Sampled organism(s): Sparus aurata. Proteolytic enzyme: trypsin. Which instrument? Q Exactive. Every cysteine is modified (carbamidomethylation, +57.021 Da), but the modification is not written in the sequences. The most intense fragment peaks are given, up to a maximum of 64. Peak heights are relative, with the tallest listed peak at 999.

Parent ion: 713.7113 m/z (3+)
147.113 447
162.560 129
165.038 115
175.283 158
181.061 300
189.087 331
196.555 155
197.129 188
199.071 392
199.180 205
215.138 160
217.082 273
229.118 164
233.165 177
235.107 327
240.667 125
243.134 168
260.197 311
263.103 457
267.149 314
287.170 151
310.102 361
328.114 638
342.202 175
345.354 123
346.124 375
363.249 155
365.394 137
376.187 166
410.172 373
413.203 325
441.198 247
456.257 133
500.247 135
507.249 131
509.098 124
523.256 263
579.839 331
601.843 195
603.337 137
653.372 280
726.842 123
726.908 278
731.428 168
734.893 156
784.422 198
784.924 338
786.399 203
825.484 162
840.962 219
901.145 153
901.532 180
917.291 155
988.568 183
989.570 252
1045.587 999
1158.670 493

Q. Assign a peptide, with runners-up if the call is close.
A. ESEIIDFFLGSGLKDEVLK
ID confidence: very high
Other possibilities: n/a

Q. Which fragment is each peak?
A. 147.113 y1 | 260.197 y2 | 603.337 y5 | 731.428 y6 | 901.532 y8 | 988.568 y9 | 1045.587 y10 | 1158.670 y11 | 579.839 y11^2 | 653.372 y12^2 | 726.908 y13^2 | 784.422 y14^2 | 840.962 y15^2 | 217.082 b2 | 346.124 b3 | 199.071 b2-18 | 328.114 b3-18 | 441.198 b4-18 | 189.087 a2 | 215.138 int(EI-28) | 229.118 int(ID) | 235.107 int(DF-28) | 243.134 int(EI) | 263.103 int(DF) | 342.202 int(IID) | 376.187 int(IDF) | 410.172 int(DFF) | 523.256 int(IDFF) | 784.924 y14^2 isotope

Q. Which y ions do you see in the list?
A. y1, y2, y5, y6, y8, y9, y10, y11, y12, y13, y14 and y15.

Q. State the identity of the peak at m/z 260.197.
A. Assignment for m/z 260.197: y2, i.e. the last 2 residues (LK), charge 1+.

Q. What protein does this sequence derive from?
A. Small ribosomal subunit protein uS5 (RPS2, A0A671Y3F5), residues 299 to 317.